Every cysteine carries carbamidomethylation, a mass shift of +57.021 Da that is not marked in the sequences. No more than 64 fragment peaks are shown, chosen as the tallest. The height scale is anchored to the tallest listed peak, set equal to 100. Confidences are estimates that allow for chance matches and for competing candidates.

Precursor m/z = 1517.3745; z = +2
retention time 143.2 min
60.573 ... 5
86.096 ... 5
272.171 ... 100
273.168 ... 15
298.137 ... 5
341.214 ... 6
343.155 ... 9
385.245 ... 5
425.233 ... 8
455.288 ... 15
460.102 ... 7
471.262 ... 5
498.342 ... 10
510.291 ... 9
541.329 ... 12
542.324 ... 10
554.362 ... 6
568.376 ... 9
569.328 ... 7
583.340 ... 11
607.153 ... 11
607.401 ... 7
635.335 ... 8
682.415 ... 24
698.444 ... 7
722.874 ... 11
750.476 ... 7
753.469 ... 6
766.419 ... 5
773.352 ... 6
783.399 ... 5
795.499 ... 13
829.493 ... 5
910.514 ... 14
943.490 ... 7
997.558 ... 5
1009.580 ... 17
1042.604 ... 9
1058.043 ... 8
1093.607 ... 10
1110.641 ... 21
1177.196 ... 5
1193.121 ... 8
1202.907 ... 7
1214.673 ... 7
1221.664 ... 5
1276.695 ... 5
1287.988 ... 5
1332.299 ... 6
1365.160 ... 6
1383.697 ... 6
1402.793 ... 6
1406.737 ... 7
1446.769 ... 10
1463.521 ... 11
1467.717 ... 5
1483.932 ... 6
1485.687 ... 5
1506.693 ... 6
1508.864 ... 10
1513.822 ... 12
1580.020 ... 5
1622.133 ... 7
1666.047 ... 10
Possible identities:
1. VQDLLLLDVTPLSLGIETAGGVMTVLIPR, 0.50
2. VQDLLLLDVTPLSLGLETAGGVMTVLIPR, 0.50
These differ only by I and L, which have the same mass.
Assignments under the best match:
mz,ion
272.171,y2+
682.415,b6+
1110.641,b10+
1009.580,b9+
455.288,int. DLLL
910.514,b8+
795.499,b7+
1513.822,y15+
541.329,a5+
1508.864,parent-NH3++
498.342,y4+
1093.607,b10-NH3+
343.155,b3+
1042.604,y10+
698.444,y6+
1214.673,y12+
569.328,b5+
829.493,y7+
86.096,immonium L/I

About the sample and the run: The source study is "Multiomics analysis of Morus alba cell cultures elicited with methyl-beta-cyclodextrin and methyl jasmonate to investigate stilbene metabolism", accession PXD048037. Biological source: Morus alba. Recorded for this sample: material: suspension culture cells; extract: total protein, phenol extraction, tryptic digest; treatment: control (unelicited); time: 24 h. Digestion: trypsin. Spectra from 6550 iFunnel Q-TOF LC/MS, fragmentation method CID.